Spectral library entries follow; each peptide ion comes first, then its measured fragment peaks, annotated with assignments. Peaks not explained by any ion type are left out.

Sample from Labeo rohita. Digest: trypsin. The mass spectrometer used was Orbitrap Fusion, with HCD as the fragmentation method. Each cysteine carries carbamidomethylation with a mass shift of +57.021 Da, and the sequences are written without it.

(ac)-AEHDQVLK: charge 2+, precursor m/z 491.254
101.070	78	imm. Q
102.054	251	imm. E
110.070	368	imm. H
114.054	71	b1
129.101	818	y1-H2O
130.085	447	y1-NH3
147.111	923	y1
242.185	77	y2-H2O
260.195	323	y2
343.160	77	int(DQV)
359.263	68	y3
370.205	445	y6 2+
380.154	186	b3
425.721	160	y7-H2O 2+
434.725	118	y7 2+
480.218	168	int(HDQV)
482.241	89	prec-H2O 2+
487.321	55	y4
495.179	276	b4
595.240	80	a5
602.345	243	y5
623.237	999	b5
694.307	211	a6
704.292	80	b6-H2O
722.305	889	b6
739.402	222	y6
835.386	152	b7
868.443	112	y7
P(correct): 99%